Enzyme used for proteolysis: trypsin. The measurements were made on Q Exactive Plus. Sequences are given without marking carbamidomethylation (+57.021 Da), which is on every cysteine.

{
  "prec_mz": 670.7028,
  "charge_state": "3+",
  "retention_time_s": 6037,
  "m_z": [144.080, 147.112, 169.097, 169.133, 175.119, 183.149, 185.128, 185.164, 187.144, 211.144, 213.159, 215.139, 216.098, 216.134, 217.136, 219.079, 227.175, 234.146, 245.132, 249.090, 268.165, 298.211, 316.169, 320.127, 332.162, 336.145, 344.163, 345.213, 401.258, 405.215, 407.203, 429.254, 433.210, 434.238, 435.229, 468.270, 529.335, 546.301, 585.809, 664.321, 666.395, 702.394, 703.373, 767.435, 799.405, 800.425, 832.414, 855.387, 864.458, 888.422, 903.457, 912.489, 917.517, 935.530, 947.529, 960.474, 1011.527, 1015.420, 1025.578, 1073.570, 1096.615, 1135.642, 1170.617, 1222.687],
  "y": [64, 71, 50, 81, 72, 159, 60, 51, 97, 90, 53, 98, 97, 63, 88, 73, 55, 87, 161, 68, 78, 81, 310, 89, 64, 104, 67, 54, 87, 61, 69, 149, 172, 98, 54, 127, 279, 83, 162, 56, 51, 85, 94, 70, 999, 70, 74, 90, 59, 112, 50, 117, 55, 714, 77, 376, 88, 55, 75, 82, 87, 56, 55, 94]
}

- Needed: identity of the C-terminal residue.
  K = lysine.

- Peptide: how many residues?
  The peptide has 19 residues.

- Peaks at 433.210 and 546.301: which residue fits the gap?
  A residue mass of 113.084, that of leucine or isoleucine (L/I), matches the observed gap of 113.091.

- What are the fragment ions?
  {"y1+": 147.112, "y2+": 234.146, "y5+": 529.335, "y6+": 666.395, "y7+": 767.435, "y9+": 935.530, "y9++": 468.270, "y11+": 1135.642, "y12+": 1222.687, "b2+": 215.139, "b4+": 433.210, "b5+": 546.301, "y2-H2O+": 216.134, "y9-H2O+": 917.517, "b3-H2O+": 344.163, "a2+": 187.144, "a4+": 405.215, "ALL internal": 298.211, "TM[Oxidation]A internal": 320.127, "M[Oxidation]AL internal": 332.162, "PATH internal": 407.203}

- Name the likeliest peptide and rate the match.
  ITM[Oxidation]ALLESSLPATHPVVSK
Estimated confidence: 99%
Other candidates: nothing close